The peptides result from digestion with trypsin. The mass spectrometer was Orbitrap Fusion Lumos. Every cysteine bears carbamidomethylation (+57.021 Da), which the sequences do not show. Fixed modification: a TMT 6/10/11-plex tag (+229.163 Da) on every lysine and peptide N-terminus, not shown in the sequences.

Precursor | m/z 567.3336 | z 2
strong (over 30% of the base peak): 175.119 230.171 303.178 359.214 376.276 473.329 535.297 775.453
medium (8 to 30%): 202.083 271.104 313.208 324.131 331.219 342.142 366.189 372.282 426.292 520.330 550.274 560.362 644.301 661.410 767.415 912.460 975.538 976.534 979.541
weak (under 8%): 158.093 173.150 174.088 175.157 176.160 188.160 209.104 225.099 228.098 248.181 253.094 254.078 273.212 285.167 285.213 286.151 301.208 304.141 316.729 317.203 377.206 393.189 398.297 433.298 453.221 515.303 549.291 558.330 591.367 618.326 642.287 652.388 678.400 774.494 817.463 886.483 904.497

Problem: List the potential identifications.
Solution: EPSASGK
How sure: 99%

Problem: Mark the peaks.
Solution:
| m/z | ion |
|---|---|
| 230.17 | cleaved tag |
| 331.22 | a1 |
| 359.21 | b1 |
| 376.28 | y1 |
| 433.30 | y2 |
| 515.30 | a3 |
| 520.33 | y3 |
| 558.33 | parent-H2O++ |
| 591.37 | y4 |
| 678.40 | y5 |
| 775.45 | y6 |

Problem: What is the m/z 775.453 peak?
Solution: The ion y6 gives the peak at m/z 775.453; it corresponds to the last 6 residues (PSASGK), charge 1+.

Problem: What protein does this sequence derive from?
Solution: A-type potassium channel modulatory protein DPP6 (Dpp6, Q80VM5), residues 6 to 12.

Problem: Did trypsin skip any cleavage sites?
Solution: None were missed.

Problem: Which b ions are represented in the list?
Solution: b1.